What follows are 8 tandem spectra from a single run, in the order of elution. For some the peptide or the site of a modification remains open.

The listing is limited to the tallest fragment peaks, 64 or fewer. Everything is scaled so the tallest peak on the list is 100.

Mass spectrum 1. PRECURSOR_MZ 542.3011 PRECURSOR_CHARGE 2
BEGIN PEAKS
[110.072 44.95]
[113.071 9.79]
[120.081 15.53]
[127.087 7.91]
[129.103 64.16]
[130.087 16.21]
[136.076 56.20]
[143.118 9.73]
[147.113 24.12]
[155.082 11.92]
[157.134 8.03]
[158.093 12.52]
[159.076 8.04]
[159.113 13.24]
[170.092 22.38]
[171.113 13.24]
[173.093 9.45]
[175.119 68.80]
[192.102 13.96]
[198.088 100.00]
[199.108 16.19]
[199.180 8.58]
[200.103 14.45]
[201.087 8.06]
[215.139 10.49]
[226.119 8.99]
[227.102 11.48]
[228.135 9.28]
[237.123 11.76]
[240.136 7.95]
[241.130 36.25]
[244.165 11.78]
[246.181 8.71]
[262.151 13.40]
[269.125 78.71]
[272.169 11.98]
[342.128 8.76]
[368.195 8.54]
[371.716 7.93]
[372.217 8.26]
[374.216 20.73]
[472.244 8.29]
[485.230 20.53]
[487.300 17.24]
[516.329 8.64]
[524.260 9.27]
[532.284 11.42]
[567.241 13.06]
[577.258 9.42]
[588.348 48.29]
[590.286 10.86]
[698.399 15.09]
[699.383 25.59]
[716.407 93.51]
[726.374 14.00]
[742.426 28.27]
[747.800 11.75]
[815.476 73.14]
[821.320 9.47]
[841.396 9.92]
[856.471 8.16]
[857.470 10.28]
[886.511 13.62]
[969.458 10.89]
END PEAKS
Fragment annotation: 113.071 = a1 | 143.118 = internal AV-CO | 158.093 = y1-NH3 | 170.092 = a2 | 171.113 = internal AV | 175.119 = y1 | 198.088 = b2 | 200.103 = internal AQ | 215.139 = internal TI | 228.135 = internal VQ | 241.130 = a3 | 269.125 = b3 | 368.195 = b4 | 374.216 = y3 | 487.300 = y4 | 588.348 = y5 | 698.399 = y6-H2O | 699.383 = y6-NH3 | 716.407 = y6 | 815.476 = y7 | 886.511 = y8
Likeliest peptide: [Delta:H(2)C(2)]-NGAVQTIAQR [very likely]

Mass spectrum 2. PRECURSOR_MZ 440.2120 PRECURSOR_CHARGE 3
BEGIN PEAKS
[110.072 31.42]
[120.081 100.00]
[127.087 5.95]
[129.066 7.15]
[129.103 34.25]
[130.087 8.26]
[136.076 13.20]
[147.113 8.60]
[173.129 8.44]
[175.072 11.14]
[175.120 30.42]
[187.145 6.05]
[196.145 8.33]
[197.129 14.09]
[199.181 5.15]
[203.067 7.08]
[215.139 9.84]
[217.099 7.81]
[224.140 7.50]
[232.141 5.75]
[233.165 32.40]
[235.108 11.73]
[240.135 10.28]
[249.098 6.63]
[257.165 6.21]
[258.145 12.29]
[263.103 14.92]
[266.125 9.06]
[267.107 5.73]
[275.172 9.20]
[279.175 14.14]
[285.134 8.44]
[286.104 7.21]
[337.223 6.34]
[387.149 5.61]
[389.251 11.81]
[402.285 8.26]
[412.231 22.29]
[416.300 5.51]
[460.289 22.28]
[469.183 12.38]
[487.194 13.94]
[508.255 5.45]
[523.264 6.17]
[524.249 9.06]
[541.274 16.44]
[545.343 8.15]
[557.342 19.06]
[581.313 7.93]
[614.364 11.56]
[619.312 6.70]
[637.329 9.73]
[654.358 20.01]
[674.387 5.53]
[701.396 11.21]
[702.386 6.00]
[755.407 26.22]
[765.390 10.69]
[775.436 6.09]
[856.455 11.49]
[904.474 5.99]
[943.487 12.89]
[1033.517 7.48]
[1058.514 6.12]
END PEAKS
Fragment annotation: 110.072 = imm. H | 120.081 = imm. F | 175.120 = y1 | 279.175 = y5++ | 285.134 = b2 | 389.251 = y3 | 460.289 = y4 | 469.183 = b4-H2O | 487.194 = b4 | 557.342 = y5 | 614.364 = y6 | 701.396 = y7
Likeliest peptide: HFN[Deamidated]SMSGPATLR [very likely]

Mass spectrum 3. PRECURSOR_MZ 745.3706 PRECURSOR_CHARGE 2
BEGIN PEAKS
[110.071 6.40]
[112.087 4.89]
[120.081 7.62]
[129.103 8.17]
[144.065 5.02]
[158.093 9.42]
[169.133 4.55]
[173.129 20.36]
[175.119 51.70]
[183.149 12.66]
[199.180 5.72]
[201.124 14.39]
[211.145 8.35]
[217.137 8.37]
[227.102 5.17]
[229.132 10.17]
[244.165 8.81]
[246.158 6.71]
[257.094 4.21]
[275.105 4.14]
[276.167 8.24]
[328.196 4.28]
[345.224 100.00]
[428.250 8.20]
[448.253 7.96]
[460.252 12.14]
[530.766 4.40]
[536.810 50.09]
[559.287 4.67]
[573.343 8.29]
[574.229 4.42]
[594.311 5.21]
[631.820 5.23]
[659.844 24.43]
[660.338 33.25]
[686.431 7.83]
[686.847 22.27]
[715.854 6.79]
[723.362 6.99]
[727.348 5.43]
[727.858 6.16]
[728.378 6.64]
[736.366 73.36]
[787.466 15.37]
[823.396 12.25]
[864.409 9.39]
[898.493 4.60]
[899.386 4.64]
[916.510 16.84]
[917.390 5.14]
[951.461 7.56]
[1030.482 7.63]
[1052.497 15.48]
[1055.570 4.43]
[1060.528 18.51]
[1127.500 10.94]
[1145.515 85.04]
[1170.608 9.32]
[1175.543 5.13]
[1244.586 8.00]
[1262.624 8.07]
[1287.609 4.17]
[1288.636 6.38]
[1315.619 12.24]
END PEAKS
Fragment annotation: 112.087 = imm. R-NH3 | 158.093 = y1-NH3 | 175.119 = y1 | 229.132 = y2-NH3 | 246.158 = y2 | 275.105 = a2 | 328.196 = y3-NH3 | 345.224 = y3 | 460.252 = y4 | 536.810 = y9++ | 573.343 = y5 | 574.229 = b4 | 736.366 = precursor-H2O++ | 787.466 = y7 | 898.493 = y8-H2O | 899.386 = b7-H2O | 916.510 = y8 | 1030.482 = b8 | 1127.500 = b9-H2O | 1145.515 = b9 | 1170.608 = y10-NH3 | 1244.586 = b10 | 1315.619 = b11
Likeliest peptide: [Delta:H(2)C(2)]-EM[Oxidation]DRETLIDVAR [likely]

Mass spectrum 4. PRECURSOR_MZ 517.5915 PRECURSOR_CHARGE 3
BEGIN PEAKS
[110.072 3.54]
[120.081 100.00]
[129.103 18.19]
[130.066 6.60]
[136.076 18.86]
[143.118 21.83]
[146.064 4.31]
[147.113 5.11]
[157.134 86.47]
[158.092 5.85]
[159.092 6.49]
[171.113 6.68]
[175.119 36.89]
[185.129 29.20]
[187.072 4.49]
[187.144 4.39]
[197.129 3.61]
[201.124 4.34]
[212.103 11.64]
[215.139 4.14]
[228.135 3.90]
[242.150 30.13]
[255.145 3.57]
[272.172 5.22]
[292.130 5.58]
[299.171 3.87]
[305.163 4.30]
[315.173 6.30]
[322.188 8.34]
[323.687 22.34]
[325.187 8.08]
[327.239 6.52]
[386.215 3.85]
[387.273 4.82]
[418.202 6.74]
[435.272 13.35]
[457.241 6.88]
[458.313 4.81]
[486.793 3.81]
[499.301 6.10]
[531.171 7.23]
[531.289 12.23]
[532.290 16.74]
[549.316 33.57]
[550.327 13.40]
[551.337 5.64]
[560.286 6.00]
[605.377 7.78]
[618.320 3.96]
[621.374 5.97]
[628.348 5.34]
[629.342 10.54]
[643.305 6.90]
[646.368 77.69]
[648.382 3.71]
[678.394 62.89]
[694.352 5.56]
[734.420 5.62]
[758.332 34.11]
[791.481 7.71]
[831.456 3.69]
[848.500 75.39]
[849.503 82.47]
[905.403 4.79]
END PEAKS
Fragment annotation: 120.081 = imm. F | 158.092 = y1-NH3 | 175.119 = y1 | 305.163 = y2-NH3 | 315.173 = y5-NH3++ | 322.188 = y2 | 323.687 = y5++ | 325.187 = b3-NH3 | 435.272 = y3 | 457.241 = b4 | 532.290 = y4-NH3 | 549.316 = y4 | 629.342 = y5-NH3 | 643.305 = b6 | 646.368 = y5 | 758.332 = b7 | 905.403 = b8
Likeliest peptide: KVNN[Deamidated]ADDFPNLFR [likely] / KVN[Deamidated]NADDFPNLFR [long shot]

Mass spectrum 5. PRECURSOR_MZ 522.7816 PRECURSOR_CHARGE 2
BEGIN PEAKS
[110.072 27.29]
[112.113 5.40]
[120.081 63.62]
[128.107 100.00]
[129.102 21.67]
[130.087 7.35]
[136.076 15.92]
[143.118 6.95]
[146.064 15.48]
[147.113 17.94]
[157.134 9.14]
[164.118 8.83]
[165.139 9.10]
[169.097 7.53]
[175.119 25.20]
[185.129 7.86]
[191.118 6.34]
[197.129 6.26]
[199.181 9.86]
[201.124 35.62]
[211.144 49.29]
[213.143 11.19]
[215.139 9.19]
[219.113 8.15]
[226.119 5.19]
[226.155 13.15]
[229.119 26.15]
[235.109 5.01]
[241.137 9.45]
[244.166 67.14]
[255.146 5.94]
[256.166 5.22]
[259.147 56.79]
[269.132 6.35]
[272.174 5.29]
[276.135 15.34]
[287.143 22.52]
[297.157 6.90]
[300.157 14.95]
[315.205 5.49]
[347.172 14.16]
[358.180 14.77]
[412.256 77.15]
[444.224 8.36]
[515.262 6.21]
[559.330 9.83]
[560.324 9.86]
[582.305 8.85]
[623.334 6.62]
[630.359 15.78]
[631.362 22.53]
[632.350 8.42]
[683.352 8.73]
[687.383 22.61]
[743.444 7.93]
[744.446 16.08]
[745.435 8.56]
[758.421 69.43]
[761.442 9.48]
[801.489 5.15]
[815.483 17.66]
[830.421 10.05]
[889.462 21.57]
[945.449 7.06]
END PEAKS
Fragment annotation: 120.081 = imm. F | 128.107 = a1 | 129.102 = y1-H2O | 130.087 = y1-NH3 | 147.113 = y1 | 169.097 = internal PA | 191.118 = internal AF-CO | 219.113 = internal AF | 226.119 = internal QP | 226.155 = y2-H2O | 244.166 = y2 | 259.147 = a2 | 269.132 = b2-H2O | 276.135 = internal FQ | 287.143 = b2 | 297.157 = internal QPA | 315.205 = y3 | 347.172 = internal AFQ | 358.180 = b3 | 412.256 = y4 | 444.224 = internal AFQP | 687.383 = y6 | 758.421 = y7 | 889.462 = y8
Likeliest peptide: [Acetyl]-LMAFQPAPK [very likely]

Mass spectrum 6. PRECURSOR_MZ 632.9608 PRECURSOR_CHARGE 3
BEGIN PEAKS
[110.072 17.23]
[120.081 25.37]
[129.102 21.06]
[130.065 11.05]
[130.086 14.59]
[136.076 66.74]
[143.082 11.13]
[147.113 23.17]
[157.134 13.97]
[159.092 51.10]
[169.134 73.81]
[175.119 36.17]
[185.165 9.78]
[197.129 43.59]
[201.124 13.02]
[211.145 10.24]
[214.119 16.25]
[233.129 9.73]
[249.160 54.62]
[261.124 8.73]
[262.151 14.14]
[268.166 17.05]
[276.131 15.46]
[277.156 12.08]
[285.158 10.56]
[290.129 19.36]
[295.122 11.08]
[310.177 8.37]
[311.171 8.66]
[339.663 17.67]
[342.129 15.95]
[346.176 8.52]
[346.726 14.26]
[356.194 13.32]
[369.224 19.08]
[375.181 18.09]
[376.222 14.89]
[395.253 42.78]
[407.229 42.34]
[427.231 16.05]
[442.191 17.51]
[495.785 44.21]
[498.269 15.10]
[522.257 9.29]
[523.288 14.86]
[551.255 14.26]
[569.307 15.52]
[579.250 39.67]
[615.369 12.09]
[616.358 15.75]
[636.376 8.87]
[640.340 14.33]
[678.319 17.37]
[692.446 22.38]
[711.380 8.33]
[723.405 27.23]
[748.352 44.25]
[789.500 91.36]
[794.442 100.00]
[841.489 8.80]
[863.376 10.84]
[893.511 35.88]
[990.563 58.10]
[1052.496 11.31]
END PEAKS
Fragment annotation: 110.072 = imm. H | 120.081 = imm. F | 129.102 = y1-H2O | 130.086 = y1-NH3 | 136.076 = imm. Y | 147.113 = y1 | 159.092 = imm. W | 290.129 = b4++ | 295.122 = b2 | 310.177 = y2 | 339.663 = b5++ | 342.129 = internal DPE | 375.181 = b6++ | 407.229 = y3 | 442.191 = b3 | 522.257 = y4 | 551.255 = a4 | 579.250 = b4 | 678.319 = b5 | 748.352 = y6 | 863.376 = y7
Likeliest peptide: [Delta:H(2)C(2)]-HMFHVAWVDPEDPYK [very likely]

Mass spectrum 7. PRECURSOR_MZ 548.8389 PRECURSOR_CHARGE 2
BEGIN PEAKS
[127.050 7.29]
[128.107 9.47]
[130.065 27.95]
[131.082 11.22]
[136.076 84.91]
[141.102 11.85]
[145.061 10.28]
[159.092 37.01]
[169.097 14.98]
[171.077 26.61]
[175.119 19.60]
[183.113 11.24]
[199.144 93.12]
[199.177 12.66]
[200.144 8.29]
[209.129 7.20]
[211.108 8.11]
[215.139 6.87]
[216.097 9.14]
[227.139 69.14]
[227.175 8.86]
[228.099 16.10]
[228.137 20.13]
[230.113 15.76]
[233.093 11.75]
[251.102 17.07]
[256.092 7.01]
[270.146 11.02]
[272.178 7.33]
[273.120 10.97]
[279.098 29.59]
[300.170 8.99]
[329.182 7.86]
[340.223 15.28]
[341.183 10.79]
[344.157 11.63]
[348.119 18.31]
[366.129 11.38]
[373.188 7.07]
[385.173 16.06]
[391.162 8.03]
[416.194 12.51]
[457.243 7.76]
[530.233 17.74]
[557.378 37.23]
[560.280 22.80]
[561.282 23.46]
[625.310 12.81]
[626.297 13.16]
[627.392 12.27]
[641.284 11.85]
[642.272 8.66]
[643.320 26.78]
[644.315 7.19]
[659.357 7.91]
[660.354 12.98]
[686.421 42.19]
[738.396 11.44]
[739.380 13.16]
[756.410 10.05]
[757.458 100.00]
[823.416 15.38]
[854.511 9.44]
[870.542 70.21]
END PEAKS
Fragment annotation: 175.119 = y1 | 199.144 = a2 | 209.129 = b2-H2O | 227.139 = b2 | 340.223 = b3 | 557.378 = y5 | 686.421 = y6 | 757.458 = y7 | 870.542 = y8
Likeliest peptide: [Acetyl]-ALLAEGVILR [likely]

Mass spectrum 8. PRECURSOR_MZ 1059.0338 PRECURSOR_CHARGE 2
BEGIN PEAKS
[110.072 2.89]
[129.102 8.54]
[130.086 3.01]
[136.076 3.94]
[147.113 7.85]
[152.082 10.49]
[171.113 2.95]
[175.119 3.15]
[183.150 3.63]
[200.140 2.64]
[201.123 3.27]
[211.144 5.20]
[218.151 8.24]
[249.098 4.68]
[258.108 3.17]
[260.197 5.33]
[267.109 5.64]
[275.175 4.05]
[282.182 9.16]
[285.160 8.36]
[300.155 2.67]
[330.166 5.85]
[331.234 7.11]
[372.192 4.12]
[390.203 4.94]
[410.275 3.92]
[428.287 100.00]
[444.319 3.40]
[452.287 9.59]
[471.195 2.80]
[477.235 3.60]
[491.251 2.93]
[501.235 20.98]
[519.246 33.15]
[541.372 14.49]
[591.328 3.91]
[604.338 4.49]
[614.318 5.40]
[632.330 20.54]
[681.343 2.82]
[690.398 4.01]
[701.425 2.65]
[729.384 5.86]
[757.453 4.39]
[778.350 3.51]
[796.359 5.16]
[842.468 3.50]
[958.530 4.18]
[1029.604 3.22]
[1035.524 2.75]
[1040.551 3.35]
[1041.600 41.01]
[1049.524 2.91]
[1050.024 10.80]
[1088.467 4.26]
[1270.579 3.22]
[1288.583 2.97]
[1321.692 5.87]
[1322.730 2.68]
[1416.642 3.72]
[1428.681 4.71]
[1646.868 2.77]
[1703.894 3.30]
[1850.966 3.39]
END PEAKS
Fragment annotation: 110.072 = imm. H | 129.102 = y1-H2O | 130.086 = y1-NH3 | 136.076 = imm. Y | 147.113 = y1 | 152.082 = a1 | 249.098 = b2-H2O | 260.197 = y2 | 267.109 = b2 | 330.166 = internal ESL | 331.234 = y3 | 444.319 = y4 | 471.195 = b4 | 681.343 = b6 | 701.425 = y6 | 778.350 = b7-H2O | 796.359 = b7 | 1029.604 = y9 | 1050.024 = precursor-H2O++ | 1088.467 = b9 | 1270.579 = b11-H2O | 1288.583 = b11 | 1321.692 = y11 | 1416.642 = b12 | 1646.868 = y14 | 1703.894 = y15 | 1850.966 = y16
Likeliest peptide: [Acetyl]-HSFGPLDYESLQQELALK [very likely]

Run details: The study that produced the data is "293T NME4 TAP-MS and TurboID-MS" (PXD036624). Organism(s): Homo sapiens. Conditions of this sample: strain: HEK293T; material: cells; treatment: bait: NME4. For digestion, trypsin was used. Instrument used: Q Exactive HF. Fragmentation used: HCD.